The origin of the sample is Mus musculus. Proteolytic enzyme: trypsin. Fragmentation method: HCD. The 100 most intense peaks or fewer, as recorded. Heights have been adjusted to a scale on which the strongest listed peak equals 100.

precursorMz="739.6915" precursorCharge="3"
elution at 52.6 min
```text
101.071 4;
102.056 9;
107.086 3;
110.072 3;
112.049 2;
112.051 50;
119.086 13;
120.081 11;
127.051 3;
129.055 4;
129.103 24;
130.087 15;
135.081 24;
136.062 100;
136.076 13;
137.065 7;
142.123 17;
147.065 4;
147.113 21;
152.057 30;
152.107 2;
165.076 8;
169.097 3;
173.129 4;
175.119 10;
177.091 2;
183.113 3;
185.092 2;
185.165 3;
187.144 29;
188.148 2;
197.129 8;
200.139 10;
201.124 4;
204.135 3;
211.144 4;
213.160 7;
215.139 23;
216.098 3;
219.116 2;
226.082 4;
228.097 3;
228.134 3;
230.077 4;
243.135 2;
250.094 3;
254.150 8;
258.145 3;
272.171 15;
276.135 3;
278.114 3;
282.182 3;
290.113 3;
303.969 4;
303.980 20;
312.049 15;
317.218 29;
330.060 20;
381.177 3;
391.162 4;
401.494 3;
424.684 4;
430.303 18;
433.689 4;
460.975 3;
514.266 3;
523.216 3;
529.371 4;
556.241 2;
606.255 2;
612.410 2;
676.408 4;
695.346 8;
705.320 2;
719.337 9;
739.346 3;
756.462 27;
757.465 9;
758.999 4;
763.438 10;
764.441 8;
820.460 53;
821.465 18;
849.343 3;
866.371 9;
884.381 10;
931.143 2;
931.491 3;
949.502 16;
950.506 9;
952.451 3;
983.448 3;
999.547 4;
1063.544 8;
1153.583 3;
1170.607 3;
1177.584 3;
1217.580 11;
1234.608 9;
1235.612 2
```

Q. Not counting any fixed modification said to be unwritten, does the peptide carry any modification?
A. Yes, oxidation on M8 and oxidation on M16.

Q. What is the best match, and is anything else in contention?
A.
1. LTGSYNTM(+15.99)VGNNEGSM(+15.99)VLGLK (confidence 99%)

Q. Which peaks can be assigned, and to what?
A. 820.460 = y8; 187.144 = a2; 317.218 = y3; 756.462 = y8-64; 129.103 = y1-18; 215.139 = b2; 147.113 = y1; 430.303 = y4; 821.465 = y8 M+1; 949.502 = y9; 130.087 = y1-17; 136.076 = immonium Y; 1217.580 = y12-17; 884.381 = b8; 763.438 = y7; 719.337 = b7-18; 757.465 = y8-64 M+1; 950.506 = y9 M+1; 102.056 = immonium E; 1234.608 = y12; 866.371 = b8-18; 1063.544 = y10; 254.150 = b3-18; 764.441 = y7 M+1; 197.129 = b2-18; 529.371 = y5; 391.162 = int GSM(+15.99)V; 676.408 = y6; 999.547 = y10-64; 931.491 = y9-18; 1170.607 = y12-64; 1177.584 = y11; 983.448 = b9; 612.410 = y6-64; 1235.612 = y12 M+1; 188.148 = a2 M+1

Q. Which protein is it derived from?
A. Sorting and assembly machinery component 50 homolog (Samm50, Q8BGH2), residues 128 to 148.

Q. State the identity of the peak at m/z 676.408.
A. m/z 676.408 corresponds to y6, i.e. the last 6 residues (MVLGLK), charge 1+.